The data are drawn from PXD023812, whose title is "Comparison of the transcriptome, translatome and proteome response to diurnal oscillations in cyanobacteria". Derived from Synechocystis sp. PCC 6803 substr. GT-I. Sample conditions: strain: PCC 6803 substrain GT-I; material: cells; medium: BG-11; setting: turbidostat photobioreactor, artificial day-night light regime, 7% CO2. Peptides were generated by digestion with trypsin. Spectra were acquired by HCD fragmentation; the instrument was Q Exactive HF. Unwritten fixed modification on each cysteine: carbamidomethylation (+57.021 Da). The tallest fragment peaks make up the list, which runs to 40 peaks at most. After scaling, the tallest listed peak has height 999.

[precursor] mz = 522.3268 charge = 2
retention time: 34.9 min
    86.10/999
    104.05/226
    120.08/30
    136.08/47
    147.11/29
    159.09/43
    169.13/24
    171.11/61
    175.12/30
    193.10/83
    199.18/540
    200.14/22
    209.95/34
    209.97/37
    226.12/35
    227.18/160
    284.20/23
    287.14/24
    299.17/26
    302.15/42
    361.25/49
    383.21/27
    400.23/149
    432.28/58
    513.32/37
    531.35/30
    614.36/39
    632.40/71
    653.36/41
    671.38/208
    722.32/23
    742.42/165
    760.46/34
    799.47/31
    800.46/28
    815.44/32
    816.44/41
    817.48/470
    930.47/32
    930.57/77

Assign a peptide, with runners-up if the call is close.
ILGQTVATLK (confidence 0.99)

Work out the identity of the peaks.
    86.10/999 imm(L/I)
    104.05/226 unassigned
    120.08/30 unassigned
    136.08/47 unassigned
    147.11/29 y1
    159.09/43 unassigned
    169.13/24 unassigned
    171.11/61 unassigned
    175.12/30 unassigned
    193.10/83 unassigned
    199.18/540 a2
    200.14/22 unassigned
    209.95/34 unassigned
    209.97/37 unassigned
    226.12/35 unassigned
    227.18/160 b2
    284.20/23 b3
    287.14/24 GQT internal
    299.17/26 LGQ internal
    302.15/42 unassigned
    361.25/49 y3
    383.21/27 unassigned
    400.23/149 unassigned
    432.28/58 y4
    513.32/37 unassigned
    531.35/30 y5
    614.36/39 unassigned
    632.40/71 y6
    653.36/41 unassigned
    671.38/208 unassigned
    722.32/23 unassigned
    742.42/165 unassigned
    760.46/34 y7
    799.47/31 y8-H2O
    800.46/28 unassigned
    815.44/32 unassigned
    816.44/41 unassigned
    817.48/470 y8
    930.47/32 unassigned
    930.57/77 y9
Another precursor seems to contribute: LGMAGTIPGAR (2+, m/z 522.29): 171.11 -> b2, 175.12 -> y1, 302.15 -> b3, 400.23 -> y4, 513.32 -> y5, 614.36 -> y6, 671.38 -> y7, 742.42 -> y8